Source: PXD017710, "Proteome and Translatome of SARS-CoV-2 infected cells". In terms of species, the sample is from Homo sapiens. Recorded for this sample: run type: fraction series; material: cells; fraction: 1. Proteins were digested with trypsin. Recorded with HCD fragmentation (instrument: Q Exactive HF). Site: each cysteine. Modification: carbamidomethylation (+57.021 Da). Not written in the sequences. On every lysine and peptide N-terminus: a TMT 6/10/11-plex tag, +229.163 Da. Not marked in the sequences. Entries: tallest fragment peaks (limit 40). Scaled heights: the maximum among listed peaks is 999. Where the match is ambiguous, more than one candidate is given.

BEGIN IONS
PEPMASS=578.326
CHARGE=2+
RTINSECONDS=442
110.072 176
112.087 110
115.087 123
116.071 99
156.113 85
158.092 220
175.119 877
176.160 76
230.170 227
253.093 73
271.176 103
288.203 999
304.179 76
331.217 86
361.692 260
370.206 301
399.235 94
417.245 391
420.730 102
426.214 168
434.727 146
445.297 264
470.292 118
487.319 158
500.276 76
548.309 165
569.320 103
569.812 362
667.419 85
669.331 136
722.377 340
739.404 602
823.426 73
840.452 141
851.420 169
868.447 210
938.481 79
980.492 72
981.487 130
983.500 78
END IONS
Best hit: TRHDEIR
P(correct): 0.99
Alternatives: none found
Modified residues: only the fixed ones; Explained intensity: 81%; Bonds covered: 5 of 6; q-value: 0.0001; Protein: Pituitary tumor-transforming gene 1 protein-interacting protein (PTTG1IP, P53801)
Annotated peaks:
- immonium H, 110.072
- immonium R-17, 112.087
- y1-17, 158.092
- y1, 175.119
- cleaved tag, 230.170
- int HD, 253.093
- y2-17, 271.176
- y2, 288.203
- b1, 331.217
- b4-17^2, 361.692
- b4^2, 370.206
- y3-18, 399.235
- y3, 417.245
- b5-17^2, 426.214
- b5^2, 434.727
- b2-17, 470.292
- b2, 487.319
- precursor-18^2, 569.320
- precursor-17^2, 569.812
- y5, 669.331
- b4-17, 722.377
- b4, 739.404
- a5, 840.452
- b5-17, 851.420
- b5, 868.447